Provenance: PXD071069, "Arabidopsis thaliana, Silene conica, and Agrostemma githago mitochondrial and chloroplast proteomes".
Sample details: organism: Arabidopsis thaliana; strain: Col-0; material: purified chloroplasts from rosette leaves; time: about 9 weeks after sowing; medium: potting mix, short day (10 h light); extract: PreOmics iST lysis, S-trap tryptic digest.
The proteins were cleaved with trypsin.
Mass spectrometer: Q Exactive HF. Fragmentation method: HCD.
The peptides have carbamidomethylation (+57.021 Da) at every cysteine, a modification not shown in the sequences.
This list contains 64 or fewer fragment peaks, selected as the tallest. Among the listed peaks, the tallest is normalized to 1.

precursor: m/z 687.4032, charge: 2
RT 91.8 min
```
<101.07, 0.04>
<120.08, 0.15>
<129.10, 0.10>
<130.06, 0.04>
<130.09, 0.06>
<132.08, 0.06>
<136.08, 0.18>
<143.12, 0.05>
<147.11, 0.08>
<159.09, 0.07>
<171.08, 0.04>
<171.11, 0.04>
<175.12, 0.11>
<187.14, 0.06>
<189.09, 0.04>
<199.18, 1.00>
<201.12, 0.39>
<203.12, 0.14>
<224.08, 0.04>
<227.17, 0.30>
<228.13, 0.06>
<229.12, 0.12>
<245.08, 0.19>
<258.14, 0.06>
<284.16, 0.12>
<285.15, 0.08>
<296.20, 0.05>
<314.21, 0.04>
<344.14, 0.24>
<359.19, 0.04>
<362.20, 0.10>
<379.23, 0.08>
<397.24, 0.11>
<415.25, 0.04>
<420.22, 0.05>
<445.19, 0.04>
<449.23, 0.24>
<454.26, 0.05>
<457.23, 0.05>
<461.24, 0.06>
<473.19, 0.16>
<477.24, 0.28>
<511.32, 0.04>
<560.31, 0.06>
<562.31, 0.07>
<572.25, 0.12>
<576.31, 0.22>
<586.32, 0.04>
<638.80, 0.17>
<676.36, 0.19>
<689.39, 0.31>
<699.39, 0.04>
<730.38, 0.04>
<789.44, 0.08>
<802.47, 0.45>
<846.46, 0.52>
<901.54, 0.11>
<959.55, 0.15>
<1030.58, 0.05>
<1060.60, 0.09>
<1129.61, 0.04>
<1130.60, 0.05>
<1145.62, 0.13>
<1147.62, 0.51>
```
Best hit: LISTLGINISSQK
Chance of being right: 99%
Elemental formula: C60H108N16O20
Precursor error: -0.5 ppm
Neutral mass: 1372.792 Da
Order not fixed by the main ion series: S11-Q12
Annotation: 199.18 a2 | 846.46 y8 | 1147.62 y11 | 201.12 int IS | 227.17 b2 | 449.23 y4 | 676.36 y6 | 959.55 y9 | 397.24 b4-H2O | 129.10 y1-H2O | 362.20 y3 | 1060.60 y10 | 789.44 y7 | 147.11 y1 | 285.15 int GIN | 562.31 y5 | 130.09 y1-NH3 | 228.13 int IN | 258.14 y2-NH3 | 143.12 int LG-CO | 296.20 b3-H2O | 1130.60 y11-NH3 | 415.25 b4 | 314.21 b3 | 101.07 imm Q | 189.09 int ST | 1129.61 y11-H2O | 171.11 int LG | 171.08 int ST-H2O | 359.19 int STLG
Further peaks fit a co-eluting peptide: DIDEVILVGGSTR, charge 2, m/z 687.37; its peaks: 175.12 y1 | 229.12 b2 | 344.14 b3 | 420.22 y4 | 473.19 b4 | 477.24 y5 | 572.25 b5 | 576.31 y6 | 689.39 y7 | 802.47 y8 | 901.54 y9 | 1030.58 y10 | 1145.62 y11